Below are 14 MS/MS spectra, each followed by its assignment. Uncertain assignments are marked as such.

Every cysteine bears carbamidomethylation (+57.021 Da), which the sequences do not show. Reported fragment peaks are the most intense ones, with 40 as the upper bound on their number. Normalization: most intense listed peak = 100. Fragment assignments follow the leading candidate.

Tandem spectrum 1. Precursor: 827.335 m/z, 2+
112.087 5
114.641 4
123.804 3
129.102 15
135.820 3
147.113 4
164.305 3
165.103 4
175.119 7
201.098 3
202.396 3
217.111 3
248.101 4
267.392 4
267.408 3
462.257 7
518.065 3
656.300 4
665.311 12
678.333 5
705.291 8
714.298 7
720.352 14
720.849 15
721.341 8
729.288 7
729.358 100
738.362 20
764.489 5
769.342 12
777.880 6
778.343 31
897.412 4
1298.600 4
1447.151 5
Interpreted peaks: nothing assigned
Putative peptide: no peptide assigned

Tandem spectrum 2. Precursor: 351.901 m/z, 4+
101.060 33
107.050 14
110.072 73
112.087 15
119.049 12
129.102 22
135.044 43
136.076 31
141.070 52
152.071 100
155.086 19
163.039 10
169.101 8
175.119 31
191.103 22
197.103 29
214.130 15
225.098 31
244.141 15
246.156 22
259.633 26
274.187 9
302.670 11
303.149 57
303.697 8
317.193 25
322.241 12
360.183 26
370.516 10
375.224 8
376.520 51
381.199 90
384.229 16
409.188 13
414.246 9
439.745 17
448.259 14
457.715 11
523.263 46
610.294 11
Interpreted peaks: nothing assigned
Putative peptide: no peptide assigned

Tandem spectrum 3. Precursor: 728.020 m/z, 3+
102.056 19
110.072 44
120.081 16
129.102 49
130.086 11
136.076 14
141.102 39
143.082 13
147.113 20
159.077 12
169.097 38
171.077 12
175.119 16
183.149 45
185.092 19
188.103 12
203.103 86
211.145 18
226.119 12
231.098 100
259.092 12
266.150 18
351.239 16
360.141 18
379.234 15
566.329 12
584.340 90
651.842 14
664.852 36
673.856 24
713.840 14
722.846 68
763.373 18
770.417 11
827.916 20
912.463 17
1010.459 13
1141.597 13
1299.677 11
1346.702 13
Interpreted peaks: nothing assigned
Putative peptide: unidentified

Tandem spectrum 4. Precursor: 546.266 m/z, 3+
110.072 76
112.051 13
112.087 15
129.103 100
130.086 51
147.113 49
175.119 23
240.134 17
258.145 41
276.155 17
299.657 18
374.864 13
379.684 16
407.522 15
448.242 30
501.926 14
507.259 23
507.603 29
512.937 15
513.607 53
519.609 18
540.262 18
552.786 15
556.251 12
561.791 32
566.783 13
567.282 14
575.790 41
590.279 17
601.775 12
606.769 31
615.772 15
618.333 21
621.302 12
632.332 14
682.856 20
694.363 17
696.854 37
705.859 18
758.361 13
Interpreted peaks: nothing assigned
Putative peptide: no confident match

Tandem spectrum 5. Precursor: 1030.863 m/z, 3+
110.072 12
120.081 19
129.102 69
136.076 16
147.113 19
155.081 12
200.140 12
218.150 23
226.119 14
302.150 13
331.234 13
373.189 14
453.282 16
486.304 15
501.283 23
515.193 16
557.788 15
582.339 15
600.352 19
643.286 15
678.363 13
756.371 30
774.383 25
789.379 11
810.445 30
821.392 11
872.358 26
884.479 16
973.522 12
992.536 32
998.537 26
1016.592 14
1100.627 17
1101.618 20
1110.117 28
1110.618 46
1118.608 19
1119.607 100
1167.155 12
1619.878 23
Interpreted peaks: nothing assigned
Putative peptide: not identified

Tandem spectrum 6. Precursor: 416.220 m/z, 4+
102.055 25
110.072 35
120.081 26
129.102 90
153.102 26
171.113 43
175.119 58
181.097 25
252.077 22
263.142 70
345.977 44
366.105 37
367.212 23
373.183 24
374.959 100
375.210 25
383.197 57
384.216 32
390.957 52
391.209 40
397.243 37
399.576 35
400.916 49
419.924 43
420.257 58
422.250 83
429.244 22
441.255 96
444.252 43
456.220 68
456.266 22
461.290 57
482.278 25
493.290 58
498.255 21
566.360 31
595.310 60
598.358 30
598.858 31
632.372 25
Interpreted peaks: nothing assigned
Putative peptide: unknown

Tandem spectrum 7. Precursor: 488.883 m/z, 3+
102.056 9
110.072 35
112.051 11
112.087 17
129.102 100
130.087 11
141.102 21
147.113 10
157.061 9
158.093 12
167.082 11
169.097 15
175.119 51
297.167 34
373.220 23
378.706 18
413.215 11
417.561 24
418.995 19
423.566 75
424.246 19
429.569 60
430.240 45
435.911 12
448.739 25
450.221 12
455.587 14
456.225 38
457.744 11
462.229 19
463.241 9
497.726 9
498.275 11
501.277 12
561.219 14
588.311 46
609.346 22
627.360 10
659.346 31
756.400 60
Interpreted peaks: nothing assigned
Putative peptide: not identified

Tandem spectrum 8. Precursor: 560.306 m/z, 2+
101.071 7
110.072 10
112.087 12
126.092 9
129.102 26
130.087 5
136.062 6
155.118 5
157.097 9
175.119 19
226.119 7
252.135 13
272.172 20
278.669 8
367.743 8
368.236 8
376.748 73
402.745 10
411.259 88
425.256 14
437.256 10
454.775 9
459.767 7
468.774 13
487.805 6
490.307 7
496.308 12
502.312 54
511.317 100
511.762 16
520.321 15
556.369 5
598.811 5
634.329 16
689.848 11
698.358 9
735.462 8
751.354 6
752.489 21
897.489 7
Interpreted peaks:
  112.087 imm(R-NH3)
  175.119 y1
  272.172 y2
  368.236 y6-NH3++
  376.748 y6++
  454.775 y8-H3PO4++
  511.317 p-H3PO4++
  556.369 y4
  735.462 y6-NH3
  752.489 y6
Putative peptide: LSS[Phospho]PVKRPR [very high]
Molecular formula: C45H83N16O15P
Theoretical neutral mass: 1118.5961 Da
Share of listed intensity explained: 40%
Protein match: DNA (cytosine-5)-methyltransferase 1 (DNMT1, P26358)
Position in protein: 952-960

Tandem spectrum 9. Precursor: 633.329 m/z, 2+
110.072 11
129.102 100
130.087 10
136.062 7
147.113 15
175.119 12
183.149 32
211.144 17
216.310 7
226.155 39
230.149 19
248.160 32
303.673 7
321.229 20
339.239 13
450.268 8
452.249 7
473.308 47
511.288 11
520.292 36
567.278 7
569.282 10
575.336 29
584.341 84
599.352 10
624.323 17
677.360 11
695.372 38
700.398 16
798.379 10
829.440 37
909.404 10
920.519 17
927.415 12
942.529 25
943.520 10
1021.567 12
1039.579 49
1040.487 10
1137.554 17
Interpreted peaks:
  129.102 y1-H2O
  130.087 y1-NH3
  147.113 y1
  183.149 int. PI-CO
  211.144 int. PI
  226.155 b2
  230.149 y2-H2O
  248.160 y2
  321.229 b3-H2O
  339.239 b3
  450.268 b4-H2O
  473.308 y4
  511.288 b10-H3PO4++
  520.292 y10-H3PO4++
  569.282 y10++
  584.341 p-H3PO4++
  599.352 y6-H3PO4
  624.323 p-H2O++
  695.372 b7-H3PO4
  700.398 y7-H3PO4
  798.379 y7
  829.440 y8-H3PO4
  909.404 y8-H2O
  920.519 b9-H3PO4
  927.415 y8
  942.529 y9-H3PO4
  943.520 y9-H3PO4 isotope
  1021.567 b10-H3PO4
  1039.579 y10-H3PO4
  1137.554 y10
Putative peptide: KPIETGS[Phospho]PKTK [very high]
Molecular formula: C52H93N14O20P
Theoretical neutral mass: 1264.6428 Da
Share of listed intensity explained: 88%
Protein match: Serine/arginine-rich splicing factor 11 (SRSF11, Q05519)
Position in protein: 443-453

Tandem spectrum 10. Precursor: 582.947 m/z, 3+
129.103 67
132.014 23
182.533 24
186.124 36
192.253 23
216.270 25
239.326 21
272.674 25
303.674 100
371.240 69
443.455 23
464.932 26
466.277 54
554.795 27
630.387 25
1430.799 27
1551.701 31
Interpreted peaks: nothing assigned
Putative peptide: unidentified

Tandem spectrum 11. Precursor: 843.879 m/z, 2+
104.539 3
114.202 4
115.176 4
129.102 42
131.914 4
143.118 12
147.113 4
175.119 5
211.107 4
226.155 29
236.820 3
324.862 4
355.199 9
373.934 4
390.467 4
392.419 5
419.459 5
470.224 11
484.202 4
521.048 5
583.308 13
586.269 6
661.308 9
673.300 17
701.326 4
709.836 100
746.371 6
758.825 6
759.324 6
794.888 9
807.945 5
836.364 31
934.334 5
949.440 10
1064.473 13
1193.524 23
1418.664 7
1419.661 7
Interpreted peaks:
  143.118 a2
  175.119 y1
  226.155 int. PK
  355.199 int. PKE
  470.224 int. PKED
  583.308 int. PKEDI
  586.269 y8-H2O
  661.308 y14-H3PO4++
  673.300 y9-H3PO4
  709.836 y15-H3PO4++
  746.371 int. PKEDIY
  758.825 y15++
  759.324 y15++ isotope
  794.888 p-H3PO4++
  836.364 y10-H3PO4
  934.334 y10
  949.440 y11-H3PO4
  1064.473 y12-H3PO4
  1193.524 y13-H3PO4
  1418.664 y15-H3PO4
  1419.661 y15-H3PO4 isotope
Putative peptide: AVPKEDIYS[Phospho]GGGGGGSR [moderate] / AVPKEDIYSGGGGGGS[Phospho]R [very low]
Protein match: Heterogeneous nuclear ribonucleoprotein A0 (HNRNPA0, Q13151)
Position in protein: 173-189

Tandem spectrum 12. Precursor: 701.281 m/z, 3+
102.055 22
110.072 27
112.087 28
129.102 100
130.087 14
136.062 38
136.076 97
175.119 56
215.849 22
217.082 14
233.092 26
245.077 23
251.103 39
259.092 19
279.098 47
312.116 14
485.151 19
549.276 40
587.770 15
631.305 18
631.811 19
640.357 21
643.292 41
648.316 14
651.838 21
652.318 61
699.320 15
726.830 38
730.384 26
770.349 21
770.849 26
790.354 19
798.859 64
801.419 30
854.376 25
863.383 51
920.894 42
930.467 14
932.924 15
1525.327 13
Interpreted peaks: nothing assigned
Putative peptide: no reliable match

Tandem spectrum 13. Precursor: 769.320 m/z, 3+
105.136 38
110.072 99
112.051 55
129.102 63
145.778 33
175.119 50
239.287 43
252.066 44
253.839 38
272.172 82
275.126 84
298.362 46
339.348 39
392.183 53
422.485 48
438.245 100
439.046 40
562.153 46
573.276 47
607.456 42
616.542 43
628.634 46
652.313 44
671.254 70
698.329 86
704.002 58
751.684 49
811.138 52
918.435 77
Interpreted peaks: nothing assigned
Putative peptide: unassigned

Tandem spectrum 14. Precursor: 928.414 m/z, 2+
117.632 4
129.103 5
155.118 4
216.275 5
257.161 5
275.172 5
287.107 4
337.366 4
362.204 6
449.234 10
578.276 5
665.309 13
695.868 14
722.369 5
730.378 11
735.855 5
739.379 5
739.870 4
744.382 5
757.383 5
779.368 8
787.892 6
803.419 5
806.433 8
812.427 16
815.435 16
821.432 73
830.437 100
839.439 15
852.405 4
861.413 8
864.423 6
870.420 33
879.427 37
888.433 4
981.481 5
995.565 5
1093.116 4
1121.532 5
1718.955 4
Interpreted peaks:
  129.103 y1-H2O
  257.161 y2-H2O
  275.172 y2
  362.204 y3
  449.234 y4
  578.276 y5
  665.309 y6
  695.868 y13-H3PO4++
  735.855 y13-H2O++
  779.368 y14-H3PO4++
  879.427 p-H3PO4++
  981.481 y9
  1121.532 y11-H3PO4
Putative peptide: LSS[Phospho]LRAS[Phospho]TSKSESSQK [low] / LS[Phospho]SLRAS[Phospho]TSKSESSQK [very low] / LS[Phospho]S[Phospho]LRASTSKSESSQK [very low]
Protein match: Small ribosomal subunit protein eS6 (RPS6, P62753)
Position in protein: 234-249

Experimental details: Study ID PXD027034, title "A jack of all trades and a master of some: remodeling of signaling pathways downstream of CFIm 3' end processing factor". Species sampled: Homo sapiens. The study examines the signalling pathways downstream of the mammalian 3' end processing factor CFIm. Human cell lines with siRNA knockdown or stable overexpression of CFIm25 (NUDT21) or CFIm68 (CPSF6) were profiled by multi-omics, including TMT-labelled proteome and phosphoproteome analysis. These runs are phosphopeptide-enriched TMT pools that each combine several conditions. Instrument of acquisition: Q Exactive HF.